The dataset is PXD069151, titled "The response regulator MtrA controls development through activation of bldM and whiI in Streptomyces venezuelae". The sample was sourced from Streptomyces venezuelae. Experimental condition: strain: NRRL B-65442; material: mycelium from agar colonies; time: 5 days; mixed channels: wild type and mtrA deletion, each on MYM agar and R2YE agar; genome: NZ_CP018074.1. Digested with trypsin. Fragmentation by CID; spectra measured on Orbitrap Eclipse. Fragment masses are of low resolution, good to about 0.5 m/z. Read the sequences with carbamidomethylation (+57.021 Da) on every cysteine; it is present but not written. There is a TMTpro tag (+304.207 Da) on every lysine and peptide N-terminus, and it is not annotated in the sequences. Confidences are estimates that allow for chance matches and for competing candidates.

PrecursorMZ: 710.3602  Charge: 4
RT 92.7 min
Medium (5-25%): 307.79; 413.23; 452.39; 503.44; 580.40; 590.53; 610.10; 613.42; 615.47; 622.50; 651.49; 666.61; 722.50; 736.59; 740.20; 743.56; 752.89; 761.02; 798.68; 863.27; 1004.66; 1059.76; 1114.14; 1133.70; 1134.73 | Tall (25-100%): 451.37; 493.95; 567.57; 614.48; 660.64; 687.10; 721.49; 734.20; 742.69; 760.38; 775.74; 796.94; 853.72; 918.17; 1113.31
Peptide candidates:
- VVSMPSVEWFEEQDQEYK (99%)
Modifications: only the fixed ones; Bonds covered: 12 of 17; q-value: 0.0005; Protein match: Transketolase (DEJ51_07665, A0A5P2DG46); Order not fixed by the main ion series: V1-V2, P5-V7, D14-E16
Annotation: {"y1": 451.37, "y2": 614.48, "y2++": 307.79, "y5++": 493.95, "y7++": 622.50, "y8++": 687.10, "y9++": 760.38, "y10++": 853.72, "y11++": 918.17, "y14++": 1059.76, "b2": 503.44, "b3": 590.53, "b4": 721.49, "b7": 1004.66, "b8": 1133.70, "b8++": 567.57, "b9++": 660.64, "b10++": 734.20, "b11++": 798.68, "b12++": 863.27, "b16++": 1113.31, "b9-H2O++": 651.49, "y1 13C": 452.39, "y2 13C": 615.47, "b4 13C": 722.50, "b8 13C": 1134.73}